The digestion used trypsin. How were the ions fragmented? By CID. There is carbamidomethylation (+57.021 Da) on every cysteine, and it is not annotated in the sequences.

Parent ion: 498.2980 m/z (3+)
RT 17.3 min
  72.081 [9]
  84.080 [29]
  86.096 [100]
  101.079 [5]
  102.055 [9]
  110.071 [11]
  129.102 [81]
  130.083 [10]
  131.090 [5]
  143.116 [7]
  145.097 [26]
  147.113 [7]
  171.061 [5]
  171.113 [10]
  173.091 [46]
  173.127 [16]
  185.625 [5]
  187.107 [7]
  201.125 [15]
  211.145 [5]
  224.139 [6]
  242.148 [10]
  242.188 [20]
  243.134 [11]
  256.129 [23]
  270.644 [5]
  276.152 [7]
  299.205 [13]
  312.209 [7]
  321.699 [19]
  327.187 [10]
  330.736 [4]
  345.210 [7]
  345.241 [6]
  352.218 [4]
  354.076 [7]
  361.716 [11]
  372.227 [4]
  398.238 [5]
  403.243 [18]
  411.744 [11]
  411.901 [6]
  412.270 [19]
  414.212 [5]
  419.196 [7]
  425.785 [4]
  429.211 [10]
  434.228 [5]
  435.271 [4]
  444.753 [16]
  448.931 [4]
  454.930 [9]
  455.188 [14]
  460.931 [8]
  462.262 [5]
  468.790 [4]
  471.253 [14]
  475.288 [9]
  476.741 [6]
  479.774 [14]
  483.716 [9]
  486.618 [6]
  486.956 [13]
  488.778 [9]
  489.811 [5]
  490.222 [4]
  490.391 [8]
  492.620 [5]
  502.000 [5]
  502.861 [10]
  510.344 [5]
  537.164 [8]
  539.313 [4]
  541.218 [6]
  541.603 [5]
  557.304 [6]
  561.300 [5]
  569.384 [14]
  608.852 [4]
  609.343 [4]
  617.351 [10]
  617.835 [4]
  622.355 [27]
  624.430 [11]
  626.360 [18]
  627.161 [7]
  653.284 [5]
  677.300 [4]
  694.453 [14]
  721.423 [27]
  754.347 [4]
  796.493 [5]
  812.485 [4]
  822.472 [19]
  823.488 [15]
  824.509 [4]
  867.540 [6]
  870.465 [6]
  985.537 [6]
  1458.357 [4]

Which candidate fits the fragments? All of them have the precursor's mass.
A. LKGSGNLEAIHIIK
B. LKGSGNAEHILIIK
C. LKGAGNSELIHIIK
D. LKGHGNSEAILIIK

Candidate A.

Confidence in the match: secure
Fragment ions: {"immonium K-NH3": 84.080, "immonium L/I": 86.096, "immonium E": 102.055, "immonium H": 110.071, "y1-H2O": 129.102, "y1": 147.113, "b2": 242.188, "b6-NH3^2+": 270.644, "b3": 299.205, "b7-NH3^2+": 327.187, "y7-H2O^2+": 403.243, "internal AIHI": 435.271, "y8^2+": 468.790, "parent-NH3^3+": 492.620, "y4": 510.344, "b6": 557.304, "b12^2+": 617.351, "y12-NH3^2+": 617.835, "y12^2+": 626.360, "y6": 694.453, "y7": 823.488, "b9": 870.465}